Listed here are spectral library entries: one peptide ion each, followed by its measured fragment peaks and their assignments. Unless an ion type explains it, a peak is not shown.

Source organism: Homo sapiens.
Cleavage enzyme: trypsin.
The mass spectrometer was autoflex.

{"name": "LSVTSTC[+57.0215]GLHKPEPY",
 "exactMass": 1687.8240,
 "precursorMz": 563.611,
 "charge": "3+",
 "mz": [300.191, 487.218, 550.771, 633.324, 644.799, 686.327, 695.326, 697.344, 697.844, 698.344, 735.856, 744.859, 745.360, 745.388, 770.374, 779.367, 788.374, 788.877, 883.459, 1100.536],
 "intensity": [105, 132, 94, 528, 734, 120, 999, 80, 81, 112, 102, 456, 533, 132, 115, 97, 659, 733, 153, 119],
 "ann": ["b3", "y4-H2O", "y9++", "y5", "y11++", "y12-H2O++", "y12++", "b13-NH3++", "b13-NH3++ M+1", "b13-NH3++ M+2", "y13-H2O++", "y13++", "y13++ M+1", "b14-H2O++", "y6", "y14-H2O++", "y14++", "y14++ M+1", "y7", "y9"]}
Estimated confidence: firm, 99%

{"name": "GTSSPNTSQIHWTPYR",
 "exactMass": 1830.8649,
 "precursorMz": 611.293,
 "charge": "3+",
 "mz": [529.593, 536.275, 594.296, 605.293, 701.839, 722.361, 750.366, 793.886, 837.401, 859.419],
 "intensity": [202, 56, 68, 172, 157, 171, 999, 270, 540, 240],
 "ann": ["y13+++", "y4", "y9++", "precursor-H2O+++", "y11++", "y5", "y12++", "y13++", "y14++", "y6"]}
Estimated confidence: firm, 99%

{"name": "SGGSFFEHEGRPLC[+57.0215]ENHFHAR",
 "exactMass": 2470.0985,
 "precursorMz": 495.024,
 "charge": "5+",
 "mz": [246.154, 334.171, 366.189, 383.210, 414.176, 513.254, 530.281, 541.592, 587.277, 592.266, 602.273, 630.288, 632.289, 667.339, 679.310, 679.646, 728.337, 747.361, 781.390, 802.881, 811.879, 880.403, 910.429],
 "intensity": [217, 256, 266, 910, 202, 326, 835, 566, 614, 349, 464, 788, 267, 849, 354, 705, 240, 959, 253, 328, 999, 504, 221],
 "ann": ["y2", "y5++", "y3-NH3", "y3", "internal-FEH", "y4-NH3", "y4", "y13+++", "y14+++", "y9++", "b16+++", "y15+++", "y10-NH3++", "y5", "y16+++", "y16+++ M+1", "y17+++", "y12++", "y6", "y13-H2O++", "y13++", "y14++", "y7"]}
Estimated confidence: firm, 99%